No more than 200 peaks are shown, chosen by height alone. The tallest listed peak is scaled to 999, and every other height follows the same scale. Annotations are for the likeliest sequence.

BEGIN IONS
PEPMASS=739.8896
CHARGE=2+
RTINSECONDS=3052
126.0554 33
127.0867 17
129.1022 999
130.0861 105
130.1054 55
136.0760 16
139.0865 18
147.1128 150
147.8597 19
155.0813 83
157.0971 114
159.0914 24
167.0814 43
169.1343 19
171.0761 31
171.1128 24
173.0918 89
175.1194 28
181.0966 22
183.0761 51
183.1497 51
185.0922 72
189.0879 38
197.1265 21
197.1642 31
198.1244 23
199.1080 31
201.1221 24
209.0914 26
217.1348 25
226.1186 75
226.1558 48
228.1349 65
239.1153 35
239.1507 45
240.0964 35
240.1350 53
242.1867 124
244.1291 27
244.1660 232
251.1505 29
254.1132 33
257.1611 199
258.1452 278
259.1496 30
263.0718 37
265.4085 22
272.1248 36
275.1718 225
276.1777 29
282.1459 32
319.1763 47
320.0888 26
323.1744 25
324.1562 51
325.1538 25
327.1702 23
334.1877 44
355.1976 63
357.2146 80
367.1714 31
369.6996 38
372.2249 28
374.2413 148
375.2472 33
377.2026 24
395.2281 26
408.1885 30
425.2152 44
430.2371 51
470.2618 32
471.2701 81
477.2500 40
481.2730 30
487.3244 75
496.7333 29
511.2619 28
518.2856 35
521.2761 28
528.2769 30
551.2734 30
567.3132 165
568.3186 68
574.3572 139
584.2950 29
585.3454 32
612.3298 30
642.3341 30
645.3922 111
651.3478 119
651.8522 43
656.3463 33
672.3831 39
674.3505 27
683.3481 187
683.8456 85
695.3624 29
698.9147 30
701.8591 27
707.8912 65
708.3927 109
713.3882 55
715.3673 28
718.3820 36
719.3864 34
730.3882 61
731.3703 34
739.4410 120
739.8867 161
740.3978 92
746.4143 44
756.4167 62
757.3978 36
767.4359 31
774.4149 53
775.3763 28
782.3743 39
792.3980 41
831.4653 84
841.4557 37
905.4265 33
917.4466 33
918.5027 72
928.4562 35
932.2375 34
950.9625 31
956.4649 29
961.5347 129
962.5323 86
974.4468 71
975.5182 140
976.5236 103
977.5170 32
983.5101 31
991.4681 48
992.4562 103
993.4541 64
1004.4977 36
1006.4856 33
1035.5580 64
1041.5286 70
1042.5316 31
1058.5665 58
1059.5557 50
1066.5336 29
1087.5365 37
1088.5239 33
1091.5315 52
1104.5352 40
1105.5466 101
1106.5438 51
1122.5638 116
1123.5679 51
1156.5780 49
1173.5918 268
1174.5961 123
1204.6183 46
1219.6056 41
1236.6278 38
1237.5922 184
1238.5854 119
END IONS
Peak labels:
y_1-H2O+: 129.10
y_1-NH3+: 130.09
y_1-H2O+ 13C: 130.11
y_1+: 147.11
immonium W: 159.09
b_2+: 242.19
y_2-H2O+: 257.16
y_2-NH3+: 258.15
y_2-NH3+ 13C: 259.15
y_2+: 275.17
y_2+ 13C: 276.18
b_3+: 357.21
y_3+: 374.24
y_3+ 13C: 375.25
y_4+: 487.32
b_9++: 496.73
y_5+: 574.36
y_6+: 645.39
y_12-CH4SO++: 651.35
y_12-CH4SO++ 13C: 651.85
y_12-H2O++: 674.35
y_12++: 683.35
y_12++ 13C: 683.85
precursor-CH4SO++: 707.89
precursor-CH4SO++ 13C: 708.39
precursor-NH3++: 731.37
precursor++: 739.89
y_7+: 831.47
b_8+: 905.43
y_8+: 918.50
b_9-CH4SO+: 928.46
b_9-H2O+: 974.45
y_9+: 975.52
y_9+ 13C: 976.52
b_9+: 992.46
b_9+ 13C: 993.45
y_10-CH4SO+: 1058.57
b_10-H2O+: 1087.54
b_10-NH3+: 1088.52
b_10+: 1105.55
b_10+ 13C: 1106.54
y_10+: 1122.56
y_10+ 13C: 1123.57
y_11-CH4SO+: 1173.59
y_11-CH4SO+ 13C: 1174.60
b_11+: 1204.62
y_11+: 1237.59
y_11+ 13C: 1238.59
Sequences that fit:
1. IKN(deam)M(ox)GSWASLVQK, high
Modifications: deamidation on N3 and oxidation on M4; Theoretical neutral mass: 1477.7599 Da; Mass error: +3.2 ppm; Explained intensity: 53%; From protein: Bromodomain-containing protein 4 (BRD4, O60885); Position in protein: 1196-1208; Protein's organism: Homo sapiens; Measured neutral mass: 1477.765 Da; Residues the ladder does not order: none

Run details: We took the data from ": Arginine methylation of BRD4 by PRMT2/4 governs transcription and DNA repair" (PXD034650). The sample is from Homo sapiens. The study asks how PRMT2/4-mediated arginine methylation regulates BRD4 in transcription and DNA repair. Myc-BRD4 expressed in HEK293T cells was immunoprecipitated, gel-separated and digested to map arginine methylation sites by LC-MS/MS. Experimental condition: strain: HEK293T; material: Myc-BRD4 immunoprecipitate gel band; genotype: overexpression of Myc-BRD4. Digestion: trypsin. Fragmentation by HCD; spectra measured on Orbitrap Fusion Lumos.